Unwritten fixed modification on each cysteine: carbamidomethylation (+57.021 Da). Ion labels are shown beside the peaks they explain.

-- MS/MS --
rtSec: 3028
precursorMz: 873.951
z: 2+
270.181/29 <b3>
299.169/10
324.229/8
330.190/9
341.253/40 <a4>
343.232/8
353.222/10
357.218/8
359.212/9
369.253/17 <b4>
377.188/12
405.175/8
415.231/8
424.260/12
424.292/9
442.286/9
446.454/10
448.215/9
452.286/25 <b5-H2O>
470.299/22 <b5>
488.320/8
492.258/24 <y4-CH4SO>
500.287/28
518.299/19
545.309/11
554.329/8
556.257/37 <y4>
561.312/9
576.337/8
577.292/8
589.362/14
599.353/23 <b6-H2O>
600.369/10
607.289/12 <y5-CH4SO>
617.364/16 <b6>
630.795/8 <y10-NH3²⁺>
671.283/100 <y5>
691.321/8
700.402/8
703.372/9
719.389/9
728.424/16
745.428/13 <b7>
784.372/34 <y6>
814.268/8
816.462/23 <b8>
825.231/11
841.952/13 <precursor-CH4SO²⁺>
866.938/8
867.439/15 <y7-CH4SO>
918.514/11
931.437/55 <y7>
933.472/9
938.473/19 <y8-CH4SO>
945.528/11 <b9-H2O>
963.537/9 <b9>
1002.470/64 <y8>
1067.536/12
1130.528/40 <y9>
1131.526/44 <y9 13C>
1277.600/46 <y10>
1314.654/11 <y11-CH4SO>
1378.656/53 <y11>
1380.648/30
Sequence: LGVVTFQAFIDFM(ox)SR (confidence 0.99)
Modifications: oxidation on M13
Elemental formula: C81H123N19O22S
Theoretical neutral mass: 1745.8811 Da
Explained intensity: 67%
Backbone bonds with an ion: 9 of 14
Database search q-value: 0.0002

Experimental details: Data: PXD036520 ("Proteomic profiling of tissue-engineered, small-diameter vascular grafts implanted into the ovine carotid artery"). The analysed material came from Ovis aries. Protease: trypsin. Instrument | timsTOF Pro.